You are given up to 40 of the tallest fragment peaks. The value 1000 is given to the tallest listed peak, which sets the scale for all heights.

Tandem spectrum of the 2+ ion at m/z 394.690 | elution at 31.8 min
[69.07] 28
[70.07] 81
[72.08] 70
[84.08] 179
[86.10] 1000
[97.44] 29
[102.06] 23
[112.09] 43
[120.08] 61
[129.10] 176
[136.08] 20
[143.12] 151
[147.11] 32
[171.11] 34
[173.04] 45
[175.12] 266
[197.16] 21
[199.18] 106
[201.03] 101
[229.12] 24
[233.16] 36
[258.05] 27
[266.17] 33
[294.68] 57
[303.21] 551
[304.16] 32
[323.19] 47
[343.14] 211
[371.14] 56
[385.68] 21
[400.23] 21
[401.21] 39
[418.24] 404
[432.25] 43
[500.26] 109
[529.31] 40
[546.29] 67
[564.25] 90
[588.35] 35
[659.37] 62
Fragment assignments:
m/z 84.08: K-NH3 immonium
m/z 86.10: L/I immonium
m/z 112.09: R-NH3 immonium
m/z 143.12: internal GI-CO
m/z 171.11: internal GI
m/z 173.04: a2+
m/z 175.12: y1+
m/z 201.03: b2+
m/z 229.12: internal ID
m/z 258.05: b3+
m/z 266.17: y4++
m/z 294.68: y5++
m/z 303.21: y2+
m/z 323.19: y6++
m/z 343.14: a4+
m/z 371.14: b4+
m/z 385.68: prec-H2O++
m/z 400.23: y3-H2O+
m/z 401.21: y3-NH3+
m/z 418.24: y3+
m/z 588.35: y5+
Shortlist:
* C(pyrocam)GGIDKR (0.90)
PTMs: cyclised carbamidomethylation on C1 | Matched intensity: 75% | Cleavages seen: 6 of 6 | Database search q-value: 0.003 | Precursor neutral mass: 787.365 Da

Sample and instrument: In terms of species, the sample is from Mus musculus. The study asks whether activated Gαo directly binds effector proteins in the brain. Gαo complexes were immunopurified from mouse brain lysates pretreated with GDP or GTPγS, with control IgG immunoprecipitations as negative controls, in triplicate, and analysed by LC-MS/MS to find proteins enriched with active Gαo. Conditions of this sample: material: whole brain lysate immunoprecipitate; treatment: anti-Gαo IP, GTPγS; dose: 100 µM nucleotide; extract: gel plug in-gel tryptic digest. The digestion used trypsin. Instrument: Q Exactive Plus (fragmentation by HCD).